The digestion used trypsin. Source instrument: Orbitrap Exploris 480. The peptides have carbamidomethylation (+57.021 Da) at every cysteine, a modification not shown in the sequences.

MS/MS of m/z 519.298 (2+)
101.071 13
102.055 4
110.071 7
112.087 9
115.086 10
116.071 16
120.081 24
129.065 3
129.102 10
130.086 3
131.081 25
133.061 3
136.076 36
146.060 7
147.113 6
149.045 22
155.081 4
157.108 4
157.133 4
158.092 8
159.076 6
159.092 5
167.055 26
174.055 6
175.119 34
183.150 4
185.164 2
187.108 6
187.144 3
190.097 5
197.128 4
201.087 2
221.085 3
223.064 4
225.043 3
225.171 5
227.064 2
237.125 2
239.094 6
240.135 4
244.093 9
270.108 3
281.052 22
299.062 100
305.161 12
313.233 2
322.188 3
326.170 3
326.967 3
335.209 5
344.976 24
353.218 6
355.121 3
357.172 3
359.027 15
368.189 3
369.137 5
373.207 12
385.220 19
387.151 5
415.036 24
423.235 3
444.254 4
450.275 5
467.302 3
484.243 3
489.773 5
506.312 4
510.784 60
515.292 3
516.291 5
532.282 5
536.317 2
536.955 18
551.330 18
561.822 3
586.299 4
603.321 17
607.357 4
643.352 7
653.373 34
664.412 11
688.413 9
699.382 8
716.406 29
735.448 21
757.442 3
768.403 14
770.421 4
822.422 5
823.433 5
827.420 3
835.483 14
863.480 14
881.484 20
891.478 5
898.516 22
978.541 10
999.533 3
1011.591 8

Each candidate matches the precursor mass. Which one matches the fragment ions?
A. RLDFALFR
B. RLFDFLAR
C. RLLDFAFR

The answer is A, RLDFALFR.

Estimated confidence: confident, 99%
Ions assigned:
imm. R-NH3	112.087
imm. F	120.081
y1-H2O	157.108
y1-NH3	158.092
y1	175.119
y2-NH3	305.161
y2	322.188
b3-NH3	368.189
b3	385.220
b7-H2O^2+	423.235
y4	506.312
p-NH3^2+	510.784
b4	532.282
b5-NH3	586.299
b5	603.321
y5	653.373
a6	688.413
b6-NH3	699.382
b6	716.406
y6	768.403
a7	835.483
b7	863.480
y7	881.484